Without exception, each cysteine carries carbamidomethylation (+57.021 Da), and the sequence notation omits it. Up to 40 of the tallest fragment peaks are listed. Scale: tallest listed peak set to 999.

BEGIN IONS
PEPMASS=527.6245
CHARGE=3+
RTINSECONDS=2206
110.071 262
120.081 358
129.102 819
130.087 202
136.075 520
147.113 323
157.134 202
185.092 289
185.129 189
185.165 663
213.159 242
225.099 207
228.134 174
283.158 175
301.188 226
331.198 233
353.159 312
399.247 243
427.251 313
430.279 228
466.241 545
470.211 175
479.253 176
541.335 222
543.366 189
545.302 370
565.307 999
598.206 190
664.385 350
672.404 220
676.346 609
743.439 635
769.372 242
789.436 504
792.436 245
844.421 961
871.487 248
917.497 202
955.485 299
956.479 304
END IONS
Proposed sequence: SHQLVVQLMQQAAK (secure)
Monoisotopic mass: 1579.8504 Da | Precursor mass error: +0.8 ppm | Intensity explained: 44% | Bond coverage: 9 of 13 | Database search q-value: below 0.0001 | Protein: Membrane-associated guanylate kinase, WW and PDZ domain-containing protein 1 (MAGI1, Q96QZ7) | Protein's organism: Homo sapiens
What each peak is:
* 110.07 = immonium H
* 129.10 = y1-H2O
* 130.09 = y1-NH3
* 147.11 = y1
* 225.10 = b2
* 283.16 = b5^2+
* 353.16 = b3
* 466.24 = b4
* 545.30 = y5
* 565.31 = b5
* 664.39 = b6
* 676.35 = y6
* 789.44 = y7
* 792.44 = b7
* 917.50 = y8

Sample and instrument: This sample is of Homo sapiens origin. Sample details: material: cell lysate affinity pull-down. Proteolysis was carried out with trypsin. Fragmentation: HCD; instrument: Q Exactive Plus.